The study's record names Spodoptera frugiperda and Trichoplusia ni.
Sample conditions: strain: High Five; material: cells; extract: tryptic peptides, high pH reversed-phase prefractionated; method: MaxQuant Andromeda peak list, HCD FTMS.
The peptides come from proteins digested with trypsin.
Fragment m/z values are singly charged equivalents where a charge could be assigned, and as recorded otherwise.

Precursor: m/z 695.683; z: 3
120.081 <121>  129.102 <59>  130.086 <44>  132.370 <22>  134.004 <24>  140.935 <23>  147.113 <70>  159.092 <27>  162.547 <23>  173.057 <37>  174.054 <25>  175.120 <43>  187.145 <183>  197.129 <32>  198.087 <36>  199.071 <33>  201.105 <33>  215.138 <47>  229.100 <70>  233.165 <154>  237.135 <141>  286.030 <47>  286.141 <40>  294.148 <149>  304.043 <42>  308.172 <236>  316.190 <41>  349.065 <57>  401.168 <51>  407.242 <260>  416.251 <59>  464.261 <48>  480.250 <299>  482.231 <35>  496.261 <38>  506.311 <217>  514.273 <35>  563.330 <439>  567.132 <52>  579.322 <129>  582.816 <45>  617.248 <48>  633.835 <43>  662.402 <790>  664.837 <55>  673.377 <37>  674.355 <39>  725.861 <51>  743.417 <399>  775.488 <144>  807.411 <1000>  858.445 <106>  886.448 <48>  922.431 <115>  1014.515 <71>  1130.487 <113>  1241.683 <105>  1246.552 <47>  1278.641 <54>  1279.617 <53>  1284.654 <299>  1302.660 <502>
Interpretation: VHAVVGVLGDDTDPMVSVM[+15.9949]K
Match probability: 99%
Not ruled out: -
Calculated mass: 2084.0282 Da | Cleavages seen: 13 of 19 | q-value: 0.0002 | Observed mass: 2084.027 Da | Order not shown by the fragments: V1-H2, G9-T12, P14-M15, S17-V18
Identified fragments: 129.102 = y(1)-H2O, 130.086 = y(1)-NH3, 147.113 = y(1), 173.057 = int GD, 201.105 = int PM-CO, 229.100 = int PM, 237.135 = b(2), 286.141 = int LGD, 294.148 = y(2), 308.172 = b(3), 401.168 = int LGDD, 407.242 = b(4), 416.251 = y(4)-CH4SO, 480.250 = y(4), 506.311 = b(5), 514.273 = int PMVSV, 563.330 = b(6), 579.322 = y(5), 662.402 = b(7), 674.355 = precursor-CH4SO^3, 743.417 = y(7)-CH4SO, 775.488 = b(8), 807.411 = y(7), 858.445 = y(8)-CH4SO, 922.431 = y(8), 1278.641 = b(13)